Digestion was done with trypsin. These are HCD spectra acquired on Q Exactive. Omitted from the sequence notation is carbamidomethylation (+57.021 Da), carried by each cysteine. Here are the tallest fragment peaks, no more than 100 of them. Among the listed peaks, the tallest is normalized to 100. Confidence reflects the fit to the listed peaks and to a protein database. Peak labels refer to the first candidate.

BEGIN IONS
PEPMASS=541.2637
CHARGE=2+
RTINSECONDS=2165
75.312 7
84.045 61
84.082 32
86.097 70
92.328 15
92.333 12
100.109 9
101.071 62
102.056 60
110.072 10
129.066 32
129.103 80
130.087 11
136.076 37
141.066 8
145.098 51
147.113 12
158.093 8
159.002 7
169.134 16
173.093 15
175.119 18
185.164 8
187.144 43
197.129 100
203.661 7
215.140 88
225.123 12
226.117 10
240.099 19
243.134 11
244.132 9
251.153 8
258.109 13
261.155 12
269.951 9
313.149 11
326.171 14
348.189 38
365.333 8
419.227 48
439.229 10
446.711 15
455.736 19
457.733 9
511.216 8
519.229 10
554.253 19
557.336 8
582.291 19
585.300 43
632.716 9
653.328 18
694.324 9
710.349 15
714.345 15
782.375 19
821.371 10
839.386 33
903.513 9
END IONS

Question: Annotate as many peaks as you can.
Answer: 147.113 -> y1 +K, 261.155 -> y2 +N, 348.189 -> y3 +S, 419.227 -> y4 +A, 582.291 -> y5 +Y, 710.349 -> y6 +Q, 839.386 -> y7 +E, 243.134 -> b2 +EI, 821.371 -> b7, 129.103 -> y1-H2O, 130.087 -> y1-NH3, 244.132 -> y2-NH3, 225.123 -> b2-H2O, 102.056 -> a1, 215.140 -> a2, 84.045 -> immonium E-H2O, 84.082 -> immonium K-NH3, 86.097 -> immonium L/I, 101.071 -> immonium Q, 136.076 -> immonium Y

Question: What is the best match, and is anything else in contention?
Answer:
1) EIEQYASNK: 99%